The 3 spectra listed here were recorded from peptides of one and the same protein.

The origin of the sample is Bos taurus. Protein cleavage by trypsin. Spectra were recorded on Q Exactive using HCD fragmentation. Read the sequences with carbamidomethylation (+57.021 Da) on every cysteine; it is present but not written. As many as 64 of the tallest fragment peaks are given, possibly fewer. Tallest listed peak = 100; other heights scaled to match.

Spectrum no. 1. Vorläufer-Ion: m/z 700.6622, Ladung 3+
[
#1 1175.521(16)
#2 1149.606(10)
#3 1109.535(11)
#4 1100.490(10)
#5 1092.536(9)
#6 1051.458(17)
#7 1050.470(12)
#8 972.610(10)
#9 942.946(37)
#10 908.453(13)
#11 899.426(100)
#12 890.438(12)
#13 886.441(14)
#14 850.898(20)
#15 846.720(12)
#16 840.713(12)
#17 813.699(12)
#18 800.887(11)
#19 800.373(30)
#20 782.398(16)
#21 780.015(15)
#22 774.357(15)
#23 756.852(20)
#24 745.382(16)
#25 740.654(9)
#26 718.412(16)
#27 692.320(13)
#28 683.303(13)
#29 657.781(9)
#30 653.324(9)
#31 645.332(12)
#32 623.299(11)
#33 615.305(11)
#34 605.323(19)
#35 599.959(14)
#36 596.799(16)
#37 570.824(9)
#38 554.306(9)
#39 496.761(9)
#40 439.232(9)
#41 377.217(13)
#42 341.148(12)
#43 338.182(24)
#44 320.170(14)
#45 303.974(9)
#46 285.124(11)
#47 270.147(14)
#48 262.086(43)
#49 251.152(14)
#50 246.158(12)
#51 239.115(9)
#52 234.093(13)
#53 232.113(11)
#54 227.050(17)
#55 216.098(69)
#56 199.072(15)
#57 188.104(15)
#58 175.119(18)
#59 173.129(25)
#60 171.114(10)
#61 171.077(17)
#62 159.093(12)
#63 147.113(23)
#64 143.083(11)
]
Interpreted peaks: y1 = 175.119, a2 = 188.104, b2-NH3 = 199.072, b2 = 216.098, b3-H2O = 285.124, y3 = 377.217, y5 = 605.323, y10^2 = 615.305, y6 = 718.412, y13^2 = 756.852, y14^2 = 800.373, y15^2 = 850.898, y16-H2O^2 = 890.438, y16^2 = 899.426, y17^2 = 942.946, y9 = 1092.536
Proposed peptide: NTSPTSGPEHDMQILDTTR, 99%

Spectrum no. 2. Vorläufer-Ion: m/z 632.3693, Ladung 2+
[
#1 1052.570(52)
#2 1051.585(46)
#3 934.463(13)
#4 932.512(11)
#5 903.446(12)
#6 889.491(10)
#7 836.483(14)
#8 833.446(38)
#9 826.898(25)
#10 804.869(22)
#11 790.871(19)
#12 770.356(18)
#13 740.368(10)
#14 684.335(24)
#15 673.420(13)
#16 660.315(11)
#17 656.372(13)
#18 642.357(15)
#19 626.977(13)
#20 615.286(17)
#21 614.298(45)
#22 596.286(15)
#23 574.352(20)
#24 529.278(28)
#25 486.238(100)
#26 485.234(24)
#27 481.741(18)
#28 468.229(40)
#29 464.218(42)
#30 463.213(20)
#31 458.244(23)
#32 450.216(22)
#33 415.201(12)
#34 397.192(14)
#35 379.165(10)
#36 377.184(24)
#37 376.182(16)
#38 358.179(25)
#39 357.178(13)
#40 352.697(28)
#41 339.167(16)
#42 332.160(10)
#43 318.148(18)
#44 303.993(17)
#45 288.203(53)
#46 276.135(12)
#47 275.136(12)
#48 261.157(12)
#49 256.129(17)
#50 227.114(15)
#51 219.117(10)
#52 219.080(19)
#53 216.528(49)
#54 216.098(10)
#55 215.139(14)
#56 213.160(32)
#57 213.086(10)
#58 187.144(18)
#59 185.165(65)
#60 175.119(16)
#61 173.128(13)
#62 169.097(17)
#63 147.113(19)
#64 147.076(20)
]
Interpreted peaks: y1 = 147.113, a2 = 185.165, b2 = 213.160, y2 = 261.157, y5 = 574.352, y6 = 673.420, y7 = 836.483, y8-H2O = 932.512, y9 = 1051.585
Proposed peptide: LVTNYVSLLNK, 99%

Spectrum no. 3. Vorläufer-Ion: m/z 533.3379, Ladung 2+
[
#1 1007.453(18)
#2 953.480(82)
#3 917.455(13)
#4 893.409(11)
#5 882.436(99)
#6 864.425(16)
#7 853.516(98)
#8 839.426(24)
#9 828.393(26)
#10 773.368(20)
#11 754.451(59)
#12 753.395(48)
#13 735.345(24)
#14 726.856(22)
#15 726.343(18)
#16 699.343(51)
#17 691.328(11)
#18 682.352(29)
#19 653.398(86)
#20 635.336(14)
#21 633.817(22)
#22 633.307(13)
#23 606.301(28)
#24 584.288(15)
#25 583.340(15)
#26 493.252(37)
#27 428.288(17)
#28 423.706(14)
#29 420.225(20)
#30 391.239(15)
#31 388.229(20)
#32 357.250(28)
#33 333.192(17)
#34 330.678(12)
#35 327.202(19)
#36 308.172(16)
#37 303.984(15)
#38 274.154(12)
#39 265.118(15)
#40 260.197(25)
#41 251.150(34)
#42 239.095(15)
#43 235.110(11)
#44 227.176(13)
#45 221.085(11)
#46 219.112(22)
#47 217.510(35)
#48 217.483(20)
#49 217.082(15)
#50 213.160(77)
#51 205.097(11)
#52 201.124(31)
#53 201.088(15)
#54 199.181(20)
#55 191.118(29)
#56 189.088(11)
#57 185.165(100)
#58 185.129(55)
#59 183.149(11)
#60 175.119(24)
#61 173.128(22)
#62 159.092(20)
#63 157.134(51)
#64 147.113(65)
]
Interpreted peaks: y1 = 147.113, a2 = 185.165, b2 = 213.160, y2 = 260.197, y6^2 = 327.202, y3 = 357.250, y4 = 428.288, y6 = 653.398, y7 = 754.451, y8 = 853.516
Proposed peptide: VLVTPQAPLK, 99%

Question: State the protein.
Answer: E3 ubiquitin-protein ligase RNF213 (LOC509283, A0A3Q1LV49).